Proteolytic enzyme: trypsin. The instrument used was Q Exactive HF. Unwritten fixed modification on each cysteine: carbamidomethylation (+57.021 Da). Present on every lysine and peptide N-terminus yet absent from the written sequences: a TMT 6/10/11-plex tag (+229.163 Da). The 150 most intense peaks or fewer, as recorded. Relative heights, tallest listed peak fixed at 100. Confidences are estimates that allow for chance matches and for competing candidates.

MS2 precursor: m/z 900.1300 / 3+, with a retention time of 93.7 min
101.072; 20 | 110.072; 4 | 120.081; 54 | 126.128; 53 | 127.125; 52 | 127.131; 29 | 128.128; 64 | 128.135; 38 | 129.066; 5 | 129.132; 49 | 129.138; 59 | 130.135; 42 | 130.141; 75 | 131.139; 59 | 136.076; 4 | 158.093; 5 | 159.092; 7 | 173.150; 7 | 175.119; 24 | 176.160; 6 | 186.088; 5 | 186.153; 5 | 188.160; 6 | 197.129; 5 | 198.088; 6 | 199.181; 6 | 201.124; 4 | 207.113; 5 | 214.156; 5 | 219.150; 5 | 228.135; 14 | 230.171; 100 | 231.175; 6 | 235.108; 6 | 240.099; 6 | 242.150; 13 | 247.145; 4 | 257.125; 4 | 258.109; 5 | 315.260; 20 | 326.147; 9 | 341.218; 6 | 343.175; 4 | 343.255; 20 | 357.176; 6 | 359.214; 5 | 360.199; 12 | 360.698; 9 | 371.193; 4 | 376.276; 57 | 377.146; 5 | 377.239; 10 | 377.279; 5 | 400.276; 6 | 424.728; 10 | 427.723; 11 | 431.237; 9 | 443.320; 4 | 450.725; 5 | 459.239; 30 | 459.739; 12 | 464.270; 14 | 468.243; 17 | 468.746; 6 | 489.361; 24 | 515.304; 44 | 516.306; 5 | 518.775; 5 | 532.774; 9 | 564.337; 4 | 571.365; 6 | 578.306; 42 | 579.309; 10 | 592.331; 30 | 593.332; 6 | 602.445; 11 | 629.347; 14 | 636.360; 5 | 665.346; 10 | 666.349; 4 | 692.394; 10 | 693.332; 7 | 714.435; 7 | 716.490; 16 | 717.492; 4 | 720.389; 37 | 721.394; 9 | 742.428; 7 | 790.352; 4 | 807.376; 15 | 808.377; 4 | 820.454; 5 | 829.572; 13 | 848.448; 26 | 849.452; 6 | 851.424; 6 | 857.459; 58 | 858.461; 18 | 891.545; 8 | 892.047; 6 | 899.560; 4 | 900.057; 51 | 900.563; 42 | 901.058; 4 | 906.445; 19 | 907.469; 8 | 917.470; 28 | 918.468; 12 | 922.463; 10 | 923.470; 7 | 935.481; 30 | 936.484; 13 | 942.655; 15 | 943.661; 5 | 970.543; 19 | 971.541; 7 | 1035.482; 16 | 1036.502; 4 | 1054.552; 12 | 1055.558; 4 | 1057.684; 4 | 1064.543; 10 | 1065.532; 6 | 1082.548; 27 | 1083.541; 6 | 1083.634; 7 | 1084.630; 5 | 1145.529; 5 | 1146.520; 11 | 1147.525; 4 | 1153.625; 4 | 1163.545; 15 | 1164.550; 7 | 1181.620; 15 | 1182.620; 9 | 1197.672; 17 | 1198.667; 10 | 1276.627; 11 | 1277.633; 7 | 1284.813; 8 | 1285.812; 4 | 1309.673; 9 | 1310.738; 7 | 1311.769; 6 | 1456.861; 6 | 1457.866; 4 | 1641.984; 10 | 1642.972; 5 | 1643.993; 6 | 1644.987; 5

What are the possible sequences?
FSQQQSFVQLLQEVNDFAGQR, probability 90%

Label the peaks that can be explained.
mz,ion
175.119,y1
360.199,y3
431.237,y4
578.306,y5
693.332,y6
807.376,y7
906.445,y8
1035.482,y9
1163.545,y10
1276.627,y11
377.239,b1
464.270,b2
592.331,b3
720.389,b4
848.448,b5
935.481,b6
1082.548,b7
1181.620,b8
1309.673,b9
158.093,y1-NH3
343.175,y3-NH3
790.352,y7-NH3
1145.529,y10-H2O
1146.520,y10-NH3
917.470,b6-H2O
1064.543,b7-H2O
1065.532,b7-NH3
564.337,a3
692.394,a4
820.454,a5
1054.552,a7
1153.625,a8
257.125,internal AGQ
341.218,internal VQL
357.176,internal QEV
371.193,internal LQE
377.146,internal NDF
101.072,imm Q
120.081,imm F
230.171,tag ion
126.128,reporter ion
127.125,reporter ion
127.131,reporter ion
128.128,reporter ion
128.135,reporter ion
129.132,reporter ion
129.138,reporter ion
130.135,reporter ion
130.141,reporter ion
131.139,reporter ion
231.175,tag ion 13C
579.309,y5 13C
593.332,b3 13C
721.394,b4 13C
808.377,y7 13C
849.452,b5 13C
918.468,b6-H2O 13C
936.484,b6 13C
1055.558,a7 13C
1147.525,y10-NH3 13C
1164.550,y10 13C
1182.620,b8 13C
1277.633,y11 13C

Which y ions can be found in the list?
y1, y3, y4, y5, y6, y7, y8, y9, y10 and y11.